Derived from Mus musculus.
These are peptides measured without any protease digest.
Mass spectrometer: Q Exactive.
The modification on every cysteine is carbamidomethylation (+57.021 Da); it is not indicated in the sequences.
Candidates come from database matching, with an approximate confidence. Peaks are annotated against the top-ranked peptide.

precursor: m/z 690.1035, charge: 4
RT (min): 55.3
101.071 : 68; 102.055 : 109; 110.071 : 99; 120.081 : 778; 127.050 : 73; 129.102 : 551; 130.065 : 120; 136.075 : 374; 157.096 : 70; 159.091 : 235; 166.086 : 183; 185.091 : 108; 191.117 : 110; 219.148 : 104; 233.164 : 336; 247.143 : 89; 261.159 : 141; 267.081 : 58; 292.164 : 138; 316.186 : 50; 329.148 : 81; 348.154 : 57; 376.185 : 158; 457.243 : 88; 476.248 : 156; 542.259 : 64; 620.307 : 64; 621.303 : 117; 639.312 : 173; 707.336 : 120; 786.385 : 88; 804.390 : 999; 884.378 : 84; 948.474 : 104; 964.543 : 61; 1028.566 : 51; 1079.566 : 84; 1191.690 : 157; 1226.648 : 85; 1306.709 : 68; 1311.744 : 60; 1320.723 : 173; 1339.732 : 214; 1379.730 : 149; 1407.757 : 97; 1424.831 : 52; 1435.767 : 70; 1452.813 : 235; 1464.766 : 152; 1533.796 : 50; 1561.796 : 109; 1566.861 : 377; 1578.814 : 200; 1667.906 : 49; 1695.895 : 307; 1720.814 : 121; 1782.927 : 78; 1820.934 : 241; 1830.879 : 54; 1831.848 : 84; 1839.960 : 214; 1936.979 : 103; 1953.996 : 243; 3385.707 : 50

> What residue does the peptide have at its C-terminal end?
F = phenylalanine.

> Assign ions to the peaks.
m/z 102.055: imm E
m/z 120.081: imm F
m/z 136.075: imm Y
m/z 157.096: int. PS-CO
m/z 166.086: y1
m/z 185.091: int. PS
m/z 233.164: a2
m/z 261.159: b2
m/z 292.164: int. YK
m/z 329.148: y2
m/z 348.154: int. PSY
m/z 376.185: b3
m/z 457.243: y3
m/z 476.248: int. PSYK
m/z 542.259: b5-H2O
m/z 620.307: y4
m/z 639.312: int. PSYKY
m/z 707.336: y5
m/z 786.385: y6-H2O
m/z 804.390: y6
m/z 1226.648: b11
m/z 1311.744: a12
m/z 1339.732: b12
m/z 1452.813: b13
m/z 1566.861: b14
m/z 1667.906: a15
m/z 1695.895: b15
m/z 1782.927: b16
m/z 1839.960: b17
m/z 1936.979: b18-NH3
m/z 1953.996: b18

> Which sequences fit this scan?
  FLDPSGKVRPEIINESGNPSYKYF	99%

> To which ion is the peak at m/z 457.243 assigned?
The signal at m/z 457.243 is annotated y3: the last 3 residues (KYF), charge 1+.

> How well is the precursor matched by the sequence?
Computed m/z 690.1025, giving +1.4 ppm error.

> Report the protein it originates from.
Thioredoxin domain-containing protein 12 (Txndc12, Q9CQU0), residues 115 to 138.

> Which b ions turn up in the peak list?
b2, b3, b11, b12, b13, b14, b15, b16, b17 and b18.